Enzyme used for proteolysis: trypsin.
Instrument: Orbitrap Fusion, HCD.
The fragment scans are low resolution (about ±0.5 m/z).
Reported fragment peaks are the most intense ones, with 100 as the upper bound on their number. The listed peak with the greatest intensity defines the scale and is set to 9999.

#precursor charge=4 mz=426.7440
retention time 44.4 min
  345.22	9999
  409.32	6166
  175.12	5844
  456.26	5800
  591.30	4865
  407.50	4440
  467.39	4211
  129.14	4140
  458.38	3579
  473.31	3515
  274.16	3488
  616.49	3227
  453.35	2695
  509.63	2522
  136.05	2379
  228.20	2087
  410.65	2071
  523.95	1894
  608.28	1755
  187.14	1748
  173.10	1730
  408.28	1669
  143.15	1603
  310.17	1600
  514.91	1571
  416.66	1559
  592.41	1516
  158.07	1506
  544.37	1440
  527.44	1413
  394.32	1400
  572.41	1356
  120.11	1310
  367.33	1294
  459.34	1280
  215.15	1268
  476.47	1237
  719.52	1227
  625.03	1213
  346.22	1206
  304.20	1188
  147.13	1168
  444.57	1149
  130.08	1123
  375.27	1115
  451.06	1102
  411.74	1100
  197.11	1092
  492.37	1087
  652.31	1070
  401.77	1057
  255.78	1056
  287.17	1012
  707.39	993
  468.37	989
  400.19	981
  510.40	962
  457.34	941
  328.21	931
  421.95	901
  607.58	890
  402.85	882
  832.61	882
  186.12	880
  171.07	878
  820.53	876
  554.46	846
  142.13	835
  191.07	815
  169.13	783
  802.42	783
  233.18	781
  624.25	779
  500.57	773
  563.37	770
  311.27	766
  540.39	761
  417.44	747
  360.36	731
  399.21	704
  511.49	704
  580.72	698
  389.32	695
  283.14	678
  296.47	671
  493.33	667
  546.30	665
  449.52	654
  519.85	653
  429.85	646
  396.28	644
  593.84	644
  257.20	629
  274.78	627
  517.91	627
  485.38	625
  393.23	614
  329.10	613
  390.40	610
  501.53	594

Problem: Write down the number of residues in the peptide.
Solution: It contains 15 residues.

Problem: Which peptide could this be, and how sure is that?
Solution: FRATDKLTLNAQAVR (prob. 99%)

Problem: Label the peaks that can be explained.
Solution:
120.11  immonium F
158.07  y1-NH3
175.12  y1
257.20  y2-NH3
274.16  y2
304.20  b2
328.21  y3-NH3
345.22  y3
375.27  b3
416.66  b7(2+)
456.26  y4-NH3
457.34  y4-NH3 M+1
467.39  b8(2+)
473.31  y4
523.95  b9(2+)
544.37  y5
591.30  b5
592.41  b5 M+1
616.49  b11(2+)